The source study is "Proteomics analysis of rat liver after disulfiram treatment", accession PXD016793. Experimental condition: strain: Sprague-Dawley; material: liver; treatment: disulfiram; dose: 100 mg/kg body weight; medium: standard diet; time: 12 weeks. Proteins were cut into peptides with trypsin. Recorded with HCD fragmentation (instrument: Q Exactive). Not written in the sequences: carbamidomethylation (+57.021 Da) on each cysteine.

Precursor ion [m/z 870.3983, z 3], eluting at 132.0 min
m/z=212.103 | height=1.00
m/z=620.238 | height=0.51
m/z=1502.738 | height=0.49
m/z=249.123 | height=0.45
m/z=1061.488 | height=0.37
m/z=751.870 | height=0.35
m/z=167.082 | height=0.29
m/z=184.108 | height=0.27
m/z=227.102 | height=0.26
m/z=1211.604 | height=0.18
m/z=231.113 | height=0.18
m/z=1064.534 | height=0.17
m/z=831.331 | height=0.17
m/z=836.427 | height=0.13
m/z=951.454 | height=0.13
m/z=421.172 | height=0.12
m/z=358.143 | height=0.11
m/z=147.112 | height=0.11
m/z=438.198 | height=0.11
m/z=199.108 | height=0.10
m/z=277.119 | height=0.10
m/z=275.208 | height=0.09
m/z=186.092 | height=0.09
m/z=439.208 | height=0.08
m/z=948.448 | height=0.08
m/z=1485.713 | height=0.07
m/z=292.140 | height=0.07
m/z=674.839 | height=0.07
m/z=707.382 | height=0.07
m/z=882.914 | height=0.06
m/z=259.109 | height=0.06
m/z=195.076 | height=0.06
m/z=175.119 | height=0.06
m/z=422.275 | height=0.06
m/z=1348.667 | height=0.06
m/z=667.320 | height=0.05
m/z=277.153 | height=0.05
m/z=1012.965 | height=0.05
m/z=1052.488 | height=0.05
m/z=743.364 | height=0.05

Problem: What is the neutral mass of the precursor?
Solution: Neutral mass: 2608.173 Da; formula: (m/z − 1.00728) × 3.

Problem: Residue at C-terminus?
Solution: K (lysine).

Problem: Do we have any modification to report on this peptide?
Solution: The answer is no.

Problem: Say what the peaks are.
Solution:
m/z 147.11: y1 +K
m/z 275.21: y2 +K
m/z 422.28: y3 +F
m/z 707.38: y6 +NGN
m/z 836.43: y7 +E
m/z 951.45: y8 +D
m/z 1064.53: y9 +L
m/z 1211.60: y10 +F
m/z 1348.67: y11 +H
m/z 674.84: y11²⁺
m/z 1502.74: y13 +PG
m/z 751.87: y13²⁺
m/z 882.91: y15²⁺ +FD
m/z 948.45: y16²⁺ +M
m/z 1012.97: y17²⁺ +E
m/z 1061.49: y18²⁺ +P
m/z 277.12: b2 +EF
m/z 1485.71: y13-NH3
m/z 743.36: y13-NH3²⁺
m/z 1052.49: y18-H2O²⁺
m/z 259.11: b2-H2O
m/z 249.12: a2
m/z 184.11: int. PN-CO
m/z 199.11: int. PE-CO
m/z 212.10: int. PN
m/z 227.10: int. PE
m/z 292.14: int. PGH
m/z 358.14: int. PEM
m/z 438.20: int. PNPE
m/z 439.21: int. PGHF
m/z 620.24: int. PEMFD
m/z 667.32: int. PGHFLD

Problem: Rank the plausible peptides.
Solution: EFPNPEMFDPGHFLDENGNFKK
Assignment confidence: near certain

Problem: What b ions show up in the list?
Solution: b2.

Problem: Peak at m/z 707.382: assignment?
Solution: Assignment for m/z 707.382: y6, i.e. the last 6 residues (NGNFKK), charge 1+.

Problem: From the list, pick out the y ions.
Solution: y1, y2, y3, y6, y7, y8, y9, y10, y11, y13, y15, y16, y17 and y18.